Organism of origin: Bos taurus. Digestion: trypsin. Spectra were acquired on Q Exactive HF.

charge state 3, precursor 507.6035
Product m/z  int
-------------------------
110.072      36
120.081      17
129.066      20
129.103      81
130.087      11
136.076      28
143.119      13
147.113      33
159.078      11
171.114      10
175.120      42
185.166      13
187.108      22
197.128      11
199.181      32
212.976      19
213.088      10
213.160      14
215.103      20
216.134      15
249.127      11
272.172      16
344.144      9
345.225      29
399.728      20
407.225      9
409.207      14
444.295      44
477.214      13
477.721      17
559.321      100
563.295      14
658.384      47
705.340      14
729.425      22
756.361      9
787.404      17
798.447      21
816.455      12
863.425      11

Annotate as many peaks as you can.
[(175.120, "y1+"), (345.225, "y3+"), (444.295, "y4+"), (559.321, "y5+"), (658.384, "y6+"), (729.425, "y7+"), (816.455, "y8+"), (705.340, "b7+"), (863.425, "b9+"), (798.447, "y8-H2O+"), (399.728, "y8-H2O++")]

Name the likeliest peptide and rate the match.
TSKDTTASAVDVGLR
Conf.: 99%
Also possible: none found

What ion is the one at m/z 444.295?
The m/z 444.295 peak is y4+, meaning the last 4 residues (VGLR), charge 1+.

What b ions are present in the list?
b7 and b9.

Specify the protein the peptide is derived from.
Trifunctional enzyme subunit alpha, mitochondrial (O62828), residues 527 to 541; it is shared, with other genes numbering 2.